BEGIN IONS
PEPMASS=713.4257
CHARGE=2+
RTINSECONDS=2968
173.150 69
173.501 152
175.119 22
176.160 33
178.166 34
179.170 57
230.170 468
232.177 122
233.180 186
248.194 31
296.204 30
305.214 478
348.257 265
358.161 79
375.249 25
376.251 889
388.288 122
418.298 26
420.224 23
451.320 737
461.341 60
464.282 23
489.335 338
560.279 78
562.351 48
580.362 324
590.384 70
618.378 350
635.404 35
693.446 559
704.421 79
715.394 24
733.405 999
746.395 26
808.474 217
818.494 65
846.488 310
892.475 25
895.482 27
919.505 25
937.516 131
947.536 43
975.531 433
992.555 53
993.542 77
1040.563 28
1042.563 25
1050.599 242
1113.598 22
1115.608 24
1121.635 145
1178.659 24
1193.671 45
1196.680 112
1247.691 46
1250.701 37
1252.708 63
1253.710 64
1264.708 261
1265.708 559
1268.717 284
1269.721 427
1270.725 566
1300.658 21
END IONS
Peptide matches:
1. [+304.2071]-ALEDLEK[+304.2071], probability 0.70
Observed mass: 1424.837 Da
Ion assignments: b4 (733.405); b1 (376.251); y1 (451.320); y3 (693.446); cleaved tag (305.214); b6 (975.531); b3 (618.378); b2 (489.335); y2 (580.362); b5 (846.488); a1 (348.257); y6 (1050.599); y4 (808.474); y5 (937.516); parent-H2O(2+) (704.421); int(LED) (358.161); a3 (590.384); a5 (818.494); a2 (461.341); y2-H2O (562.351); a6 (947.536); y5-H2O (919.505); b4-H2O (715.394)

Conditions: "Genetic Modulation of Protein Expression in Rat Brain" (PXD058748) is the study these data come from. Species of origin: Rattus norvegicus. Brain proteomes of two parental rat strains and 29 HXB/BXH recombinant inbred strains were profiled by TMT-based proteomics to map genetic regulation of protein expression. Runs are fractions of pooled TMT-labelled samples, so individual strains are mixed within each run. Experimental condition: material: whole brain. For digestion, trypsin was used. Spectra from Orbitrap Fusion, fragmentation method HCD.